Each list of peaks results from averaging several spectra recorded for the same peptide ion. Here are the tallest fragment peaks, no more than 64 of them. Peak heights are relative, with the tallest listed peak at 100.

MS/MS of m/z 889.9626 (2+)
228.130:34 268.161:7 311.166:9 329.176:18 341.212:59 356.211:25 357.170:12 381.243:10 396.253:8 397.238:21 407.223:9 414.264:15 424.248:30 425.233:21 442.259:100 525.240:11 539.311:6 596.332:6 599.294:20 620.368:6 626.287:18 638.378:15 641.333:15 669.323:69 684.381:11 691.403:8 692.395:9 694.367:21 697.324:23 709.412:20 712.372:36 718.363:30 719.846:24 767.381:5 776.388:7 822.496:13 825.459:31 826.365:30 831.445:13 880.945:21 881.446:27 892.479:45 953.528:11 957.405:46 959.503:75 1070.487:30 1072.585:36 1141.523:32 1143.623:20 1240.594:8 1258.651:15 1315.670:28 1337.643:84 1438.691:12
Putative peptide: INLTPVALMEATC(cam)FAK
Probability: 99%
Mods: carbamidomethylation on C13; Molecular formula: C79H131N19O23S2; Theoretical neutral mass: 1777.9107 Da; Matched intensity: 64%; Cleavages seen: 11 of 15
Explained peaks:
228.130 34 b2
268.161 7 internal PVA
311.166 9 internal NLT-18
329.176 18 internal NLT
341.212 59 b3
356.211 25 unassigned
357.170 12 unassigned
381.243 10 internal PVAL
396.253 8 unassigned
397.238 21 unassigned
407.223 9 unassigned
414.264 15 a4
424.248 30 b4-18
425.233 21 b4-17
442.259 100 b4
525.240 11 y4
539.311 6 b5
596.332 6 unassigned
599.294 20 unassigned
620.368 6 b6-18
626.287 18 y5
638.378 15 b6
641.333 15 unassigned
669.323 69 y12^2+
684.381 11 unassigned
691.403 8 b7-18
692.395 9 b7-17
694.367 21 unassigned
697.324 23 y6
709.412 20 b7
712.372 36 unassigned
718.363 30 unassigned
719.846 24 y13^2+
767.381 5 y14-18^2+
776.388 7 y14^2+
822.496 13 b8
825.459 31 unassigned
826.365 30 y7
831.445 13 unassigned
880.945 21 parent-18^2+
881.446 27 parent-17^2+
892.479 45 unassigned
953.528 11 b9
957.405 46 y8
959.503 75 unassigned
1070.487 30 y9
1072.585 36 unassigned
1141.523 32 y10
1143.623 20 unassigned
1240.594 8 y11
1258.651 15 unassigned
1315.670 28 unassigned
1337.643 84 y12
1438.691 12 y13

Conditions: The sample was taken from Zea mays. Peptide fragmentation: CID.